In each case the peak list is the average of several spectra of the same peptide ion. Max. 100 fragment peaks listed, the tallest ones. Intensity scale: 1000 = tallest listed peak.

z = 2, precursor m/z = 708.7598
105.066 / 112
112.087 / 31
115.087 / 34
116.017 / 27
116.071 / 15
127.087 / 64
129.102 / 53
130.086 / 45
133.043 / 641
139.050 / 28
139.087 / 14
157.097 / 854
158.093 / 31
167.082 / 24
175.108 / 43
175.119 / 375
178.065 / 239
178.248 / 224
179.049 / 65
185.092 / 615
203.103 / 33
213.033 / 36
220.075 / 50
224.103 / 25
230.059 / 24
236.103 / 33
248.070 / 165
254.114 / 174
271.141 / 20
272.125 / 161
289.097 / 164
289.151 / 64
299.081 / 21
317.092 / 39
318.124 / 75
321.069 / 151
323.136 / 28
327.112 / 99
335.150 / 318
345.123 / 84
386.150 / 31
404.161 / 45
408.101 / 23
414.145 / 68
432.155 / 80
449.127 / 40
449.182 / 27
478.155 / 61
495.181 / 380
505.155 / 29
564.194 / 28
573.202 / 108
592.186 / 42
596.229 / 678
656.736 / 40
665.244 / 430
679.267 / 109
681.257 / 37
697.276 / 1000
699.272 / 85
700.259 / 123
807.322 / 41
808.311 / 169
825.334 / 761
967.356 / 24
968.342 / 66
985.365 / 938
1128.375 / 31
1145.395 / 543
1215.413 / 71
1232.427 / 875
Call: SPSC(cam)C(cam)QTTC(cam)C(cam)R (prob. 99%)
Mods: carbamidomethylation on C4, carbamidomethylation on C5, carbamidomethylation on C9 and carbamidomethylation on C10
Theoretical neutral mass: 1415.5050 Da
Intensity explained: 87%
Bonds covered: 10 of 10
Protein match: Keratin-associated protein 4-2 (KRTAP4-2, Q9BYR5)
Residues: 62-72
Organism: Homo sapiens
Residues whose order the peaks leave open: none
Assignments:
175.119  y1+
335.150  y2+
495.181  y3+
596.229  y4+
697.276  y5+
825.334  y6+
985.365  y7+
1145.395  y8+
573.202  y8++
1232.427  y9+
665.244  y10++
185.092  b2+
272.125  b3+
432.155  b4+
592.186  b5+
158.093  y1-NH3+
318.124  y2-NH3+
478.155  y3-NH3+
679.267  y5-H2O+
807.322  y6-H2O+
808.311  y6-NH3+
404.161  y6-H2O++
967.356  y7-H2O+
968.342  y7-NH3+
1128.375  y8-NH3+
564.194  y8-H2O++
656.736  y10-NH3++
167.082  b2-H2O+
254.114  b3-H2O+
414.145  b4-H2O+
157.097  a2+
175.108  int(TT-CO)
203.103  int(TT)
220.075  int(SC(cam)-CO)
230.059  int(SC(cam)-H2O)
248.070  int(SC(cam))
289.097  int(C(cam)Q)
321.069  int(C(cam)C(cam))
327.112  int(PSC(cam)-H2O)
345.123  int(PSC(cam))
408.101  int(SC(cam)C(cam))
449.127  int(C(cam)C(cam)Q)
505.155  int(PSC(cam)C(cam))
112.087  immonium R-NH3
133.043  immonium C(cam)

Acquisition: Sample source (organism): Homo sapiens. Fragmentation technique: HCD.